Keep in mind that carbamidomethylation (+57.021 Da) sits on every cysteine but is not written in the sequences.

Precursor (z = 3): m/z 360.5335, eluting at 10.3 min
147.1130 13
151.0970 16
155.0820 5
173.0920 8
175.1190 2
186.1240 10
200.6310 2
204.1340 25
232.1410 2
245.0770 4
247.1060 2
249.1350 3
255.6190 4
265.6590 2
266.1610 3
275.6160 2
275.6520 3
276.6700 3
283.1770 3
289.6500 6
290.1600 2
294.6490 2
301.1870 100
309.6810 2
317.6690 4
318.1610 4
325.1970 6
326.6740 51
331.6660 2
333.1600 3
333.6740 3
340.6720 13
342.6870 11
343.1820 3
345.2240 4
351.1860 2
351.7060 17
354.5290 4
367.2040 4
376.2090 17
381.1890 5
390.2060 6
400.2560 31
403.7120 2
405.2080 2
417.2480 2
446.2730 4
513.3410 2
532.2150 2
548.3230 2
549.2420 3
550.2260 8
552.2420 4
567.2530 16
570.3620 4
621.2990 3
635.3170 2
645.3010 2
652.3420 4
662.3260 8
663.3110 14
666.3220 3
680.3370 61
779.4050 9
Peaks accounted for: 147.1130 -> y1 +K, 204.1340 -> y2 +G, 301.1870 -> y3 +P, 151.0970 -> y3²⁺, 400.2560 -> y4 +V, 200.6310 -> y4²⁺, 513.3410 -> y5 +I, 570.3620 -> y6 +G, 266.1610 -> b2 +KH, 381.1890 -> b3 +D, 255.6190 -> b4²⁺ +E, 567.2530 -> b5 +G, 680.3370 -> b6 +I, 340.6720 -> b6²⁺, 779.4050 -> b7 +V, 390.2060 -> b7²⁺, 186.1240 -> y2-H2O, 283.1770 -> y3-H2O, 249.1350 -> b2-NH3, 247.1060 -> b4-NH3²⁺, 549.2420 -> b5-H2O, 550.2260 -> b5-NH3, 275.6160 -> b5-NH3²⁺, 662.3260 -> b6-H2O, 663.3110 -> b6-NH3, 331.6660 -> b6-H2O²⁺, 652.3420 -> a6, 354.5290 -> p-H2O³⁺, 155.0820 -> internal PG, 245.0770 -> internal DE
Match: KHDEGIVPGK
How sure: secure, 99%
Elemental formula: C47H78N14O15
Theoretical neutral mass: 1078.5771 Da
Error: +1.4 ppm
Matched intensity: 67%
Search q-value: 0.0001
Protein match: Peptidase M16 family potein, putative (TGME49_236210, A0A125YS93)
Position in protein: 339-348
Measured neutral mass: 1078.579 Da
Order taken from the database: K1-H2

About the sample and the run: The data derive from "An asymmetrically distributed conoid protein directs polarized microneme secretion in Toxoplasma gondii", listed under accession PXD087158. Origin (species): Toxoplasma gondii ME49. Sample details: extract: streptavidin enrichment of biotinylated proteins, in-gel tryptic digest. Digested with trypsin.